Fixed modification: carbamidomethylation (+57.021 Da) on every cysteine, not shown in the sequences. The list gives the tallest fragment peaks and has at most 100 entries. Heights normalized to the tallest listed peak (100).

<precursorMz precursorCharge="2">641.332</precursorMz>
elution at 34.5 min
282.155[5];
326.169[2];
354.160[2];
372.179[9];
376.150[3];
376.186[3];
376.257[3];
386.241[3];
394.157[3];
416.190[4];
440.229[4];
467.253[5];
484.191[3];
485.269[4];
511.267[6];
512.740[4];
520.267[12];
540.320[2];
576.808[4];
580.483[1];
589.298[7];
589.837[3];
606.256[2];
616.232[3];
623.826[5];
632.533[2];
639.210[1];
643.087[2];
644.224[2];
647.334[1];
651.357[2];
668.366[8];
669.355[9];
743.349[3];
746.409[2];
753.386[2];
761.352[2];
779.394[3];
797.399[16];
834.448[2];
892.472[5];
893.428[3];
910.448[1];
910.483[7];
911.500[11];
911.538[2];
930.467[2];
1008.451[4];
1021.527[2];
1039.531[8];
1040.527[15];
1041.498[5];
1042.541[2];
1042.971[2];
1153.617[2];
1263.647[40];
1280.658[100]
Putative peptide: EIELEEYTKK (confident, 99%)
Modifications: none | Monoisotopic mass: 1280.6500 Da | Cleavage: one end was not made by the enzyme | Stretches of unproven order: T8-K10
Assignments:
* 326.169 = y5-NH3 2+
* 354.160 = b3-H2O
* 372.179 = b3
* 376.257 = y3
* 467.253 = b4-H2O
* 485.269 = b4
* 511.267 = y8-H2O 2+
* 520.267 = y8 2+
* 576.808 = y9 2+
* 668.366 = y5
* 743.349 = b6
* 779.394 = y6-H2O
* 797.399 = y6
* 892.472 = y7-H2O
* 910.483 = y7
* 1021.527 = y8-H2O
* 1039.531 = y8

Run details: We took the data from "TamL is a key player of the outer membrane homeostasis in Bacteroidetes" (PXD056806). The biological material was derived from Flavobacterium johnsoniae. Sample conditions: medium: CYE medium. Protease for the digest: trypsin. Instrument: timsTOF Pro.